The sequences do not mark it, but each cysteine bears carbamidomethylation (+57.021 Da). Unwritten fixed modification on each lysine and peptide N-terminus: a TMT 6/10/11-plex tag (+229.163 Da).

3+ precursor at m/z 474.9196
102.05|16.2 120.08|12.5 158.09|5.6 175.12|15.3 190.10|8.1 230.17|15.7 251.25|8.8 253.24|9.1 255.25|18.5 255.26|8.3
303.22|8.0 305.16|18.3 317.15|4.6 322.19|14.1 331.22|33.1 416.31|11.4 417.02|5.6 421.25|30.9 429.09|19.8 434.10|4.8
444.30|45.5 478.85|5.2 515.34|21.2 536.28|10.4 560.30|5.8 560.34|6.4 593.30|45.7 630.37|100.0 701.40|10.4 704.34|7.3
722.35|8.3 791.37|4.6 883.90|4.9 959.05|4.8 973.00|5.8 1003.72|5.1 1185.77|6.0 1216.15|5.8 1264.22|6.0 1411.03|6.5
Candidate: TLADAEGDVFR
P(correct): 99%
Lower-ranked matches: none found
Modified residues: only the fixed ones
Error: +1.1 ppm
Intensity explained: 74%
Cleavages seen: 10 of 10
Observed mass: 1421.737 Da
Order not shown by the fragments: none
Fragment annotation: 102.05 imm(E) | 120.08 imm(F) | 158.09 y1-NH3 | 175.12 y1 | 230.17 tag ion | 303.22 a1 | 305.16 y2-NH3 | 322.19 y2 | 331.22 b1 | 416.31 a2 | 421.25 y3 | 444.30 b2 | 515.34 b3 | 536.28 y4 | 593.30 y5 | 630.37 b4 | 701.40 b5 | 704.34 y6-H2O | 722.35 y6

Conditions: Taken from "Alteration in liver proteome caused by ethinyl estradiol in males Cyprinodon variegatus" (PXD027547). Derived from Cyprinodon variegatus. Sample details: run type: fraction series; material: liver; sex: male; TMT mix: 5 ethinyl estradiol 100 ng/L pools and 5 solvent control (DMSO) pools; time: 7 days exposure. The peptides result from digestion with trypsin. Spectrometer: LTQ Orbitrap Elite.